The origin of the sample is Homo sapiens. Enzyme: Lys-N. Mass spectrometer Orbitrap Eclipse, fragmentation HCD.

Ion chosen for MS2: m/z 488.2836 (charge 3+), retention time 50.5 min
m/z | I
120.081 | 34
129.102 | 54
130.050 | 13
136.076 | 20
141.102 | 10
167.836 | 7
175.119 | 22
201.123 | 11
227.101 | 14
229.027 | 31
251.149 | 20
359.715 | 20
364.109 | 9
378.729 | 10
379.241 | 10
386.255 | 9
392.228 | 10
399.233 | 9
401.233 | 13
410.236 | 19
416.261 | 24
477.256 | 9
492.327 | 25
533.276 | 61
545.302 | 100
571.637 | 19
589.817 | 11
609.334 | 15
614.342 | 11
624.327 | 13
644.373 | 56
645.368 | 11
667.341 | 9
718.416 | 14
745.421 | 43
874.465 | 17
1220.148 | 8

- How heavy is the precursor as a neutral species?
  Evaluating 3 × (m/z − 1.00728) gives 1461.829 Da.

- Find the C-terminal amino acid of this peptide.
  Arginine, written R.

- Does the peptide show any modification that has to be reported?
  No modification to report.

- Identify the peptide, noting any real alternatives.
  {"KIHLPETVEQLR": 0.99}

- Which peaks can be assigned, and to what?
  175.119 = y1; 201.123 = internal-TV; 227.101 = internal-PE; 251.149 = internal-IH; 359.715 = b6++; 379.241 = b3; 399.233 = y3-NH3; 401.233 = b7-H2O++; 410.236 = b7++; 416.261 = y3; 477.256 = y8-H2O++; 492.327 = b4; 545.302 = y4; 644.373 = y5; 718.416 = b6; 745.421 = y6; 874.465 = y7

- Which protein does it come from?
  Peripheral plasma membrane protein CASK (CASK, O14936), residues 285 to 296.

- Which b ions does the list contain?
  b3, b4, b6 and b7.

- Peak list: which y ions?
  y1, y3, y4, y5, y6 and y7.

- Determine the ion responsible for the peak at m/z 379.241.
  Ion: b3. m/z: 379.241. Corresponds to the first 3 residues (KIH), charge 1+.